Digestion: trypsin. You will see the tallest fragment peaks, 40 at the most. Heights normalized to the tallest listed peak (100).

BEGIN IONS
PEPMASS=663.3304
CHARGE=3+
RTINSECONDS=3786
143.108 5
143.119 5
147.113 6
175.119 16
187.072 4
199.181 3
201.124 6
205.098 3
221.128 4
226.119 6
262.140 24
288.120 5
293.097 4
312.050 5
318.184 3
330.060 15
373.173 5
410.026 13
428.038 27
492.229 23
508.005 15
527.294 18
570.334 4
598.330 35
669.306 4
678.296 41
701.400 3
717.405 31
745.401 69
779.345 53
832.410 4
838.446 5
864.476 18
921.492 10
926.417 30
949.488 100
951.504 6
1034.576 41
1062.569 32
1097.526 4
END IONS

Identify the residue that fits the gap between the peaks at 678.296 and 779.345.
The peaks are 101.049 apart, matching threonine (T) with residue mass 101.048.

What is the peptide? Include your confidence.
RIQEAFFGLFTGETEDK
ID confidence: almost certain, 99%

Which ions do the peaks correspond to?
* 147.113 = y(1)
* 187.072 = int GE
* 205.098 = int FG
* 262.140 = y(2)
* 288.120 = int TGE
* 318.184 = int FGL
* 373.173 = y(3)-H2O
* 492.229 = y(4)
* 527.294 = b(4)
* 570.334 = a(5)
* 598.330 = b(5)
* 678.296 = y(6)
* 717.405 = a(6)
* 745.401 = b(6)
* 779.345 = y(7)
* 921.492 = a(8)
* 926.417 = y(8)
* 949.488 = b(8)
* 1034.576 = a(9)
* 1062.569 = b(9)

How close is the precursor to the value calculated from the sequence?
theoretical_mz=663.3302; error=+0.3 ppm.

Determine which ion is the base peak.
The signal at m/z 949.488 corresponds to b(8), namely the first 8 residues (RIQEAFFG), charge 1+.

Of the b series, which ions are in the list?
b4, b5, b6, b8 and b9.